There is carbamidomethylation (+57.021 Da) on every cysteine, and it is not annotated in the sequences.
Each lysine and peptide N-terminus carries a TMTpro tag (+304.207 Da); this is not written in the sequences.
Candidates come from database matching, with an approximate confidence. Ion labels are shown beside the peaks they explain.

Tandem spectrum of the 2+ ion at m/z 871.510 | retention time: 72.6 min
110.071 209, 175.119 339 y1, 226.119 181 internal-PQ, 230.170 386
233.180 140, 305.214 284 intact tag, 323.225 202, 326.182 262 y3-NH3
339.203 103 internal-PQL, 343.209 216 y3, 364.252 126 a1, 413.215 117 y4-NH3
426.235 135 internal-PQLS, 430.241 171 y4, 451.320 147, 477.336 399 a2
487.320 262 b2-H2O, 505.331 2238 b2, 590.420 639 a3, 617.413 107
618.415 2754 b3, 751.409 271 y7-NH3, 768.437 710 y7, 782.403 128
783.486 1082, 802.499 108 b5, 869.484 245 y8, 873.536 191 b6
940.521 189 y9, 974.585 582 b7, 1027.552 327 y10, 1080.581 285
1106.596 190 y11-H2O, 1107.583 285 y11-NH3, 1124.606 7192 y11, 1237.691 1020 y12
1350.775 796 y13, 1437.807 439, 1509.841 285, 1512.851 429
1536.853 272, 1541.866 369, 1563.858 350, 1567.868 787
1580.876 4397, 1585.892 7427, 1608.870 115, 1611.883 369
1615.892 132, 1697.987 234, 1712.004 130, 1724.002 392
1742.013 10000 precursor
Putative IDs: {"SLIPSATPQLSPAR": 0.99}
PTMs: only the fixed ones | Elemental formula: C71[13C]7H133N19[15N]2O23 | Explained intensity: 62% | Cleavages seen: 10 of 13 | Organism: Rattus norvegicus | Order taken from the database: P8-L10, P12-A13

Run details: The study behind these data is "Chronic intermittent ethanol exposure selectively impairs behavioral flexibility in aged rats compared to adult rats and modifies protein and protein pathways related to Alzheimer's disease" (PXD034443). The analysed material came from Rattus norvegicus. The protein sample was treated with trypsin for digestion. Data were collected on Q Exactive HF.